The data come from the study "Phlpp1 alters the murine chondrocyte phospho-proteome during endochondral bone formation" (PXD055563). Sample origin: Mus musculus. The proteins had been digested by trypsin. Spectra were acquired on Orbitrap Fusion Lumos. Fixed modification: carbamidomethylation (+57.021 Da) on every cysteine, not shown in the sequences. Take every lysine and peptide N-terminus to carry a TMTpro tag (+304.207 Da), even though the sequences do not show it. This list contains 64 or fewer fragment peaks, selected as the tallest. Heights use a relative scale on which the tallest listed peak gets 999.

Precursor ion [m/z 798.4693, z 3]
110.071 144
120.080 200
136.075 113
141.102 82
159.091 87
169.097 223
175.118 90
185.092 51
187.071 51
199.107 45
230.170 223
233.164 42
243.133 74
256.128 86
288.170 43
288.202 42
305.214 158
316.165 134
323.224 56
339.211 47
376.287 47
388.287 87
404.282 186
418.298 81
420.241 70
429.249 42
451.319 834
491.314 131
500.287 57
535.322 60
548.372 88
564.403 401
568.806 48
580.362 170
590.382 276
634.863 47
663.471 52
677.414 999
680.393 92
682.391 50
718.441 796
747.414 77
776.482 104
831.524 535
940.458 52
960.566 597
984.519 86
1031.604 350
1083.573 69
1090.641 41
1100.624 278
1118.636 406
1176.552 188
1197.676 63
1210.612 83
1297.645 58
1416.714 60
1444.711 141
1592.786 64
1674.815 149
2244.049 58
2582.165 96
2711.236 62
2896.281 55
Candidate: VSVQLEASPAFLAVPEK
Confidence in the match: very strong, 99%
Mass error: -0.1 ppm
Species: Bos taurus
Ion assignments:
m/z 451.319: y1
m/z 580.362: y2
m/z 677.414: y3
m/z 339.211: y3++
m/z 776.482: y4
m/z 404.282: b1
m/z 491.314: b2
m/z 590.382: b3
m/z 718.441: b4
m/z 831.524: b5
m/z 960.566: b6
m/z 1031.604: b7
m/z 1118.636: b8
m/z 1090.641: y7-NH3
m/z 1100.624: b8-H2O
m/z 1197.676: b9-H2O
m/z 376.287: a1
m/z 141.102: internal-PA-CO
m/z 169.097: internal-PA
m/z 185.092: internal-SP
m/z 243.133: internal-LE
m/z 256.128: internal-ASP
m/z 316.165: internal-PAF
m/z 429.249: internal-PAFL
m/z 500.287: internal-PAFLA
m/z 120.080: immonium F
m/z 305.214: cleaved tag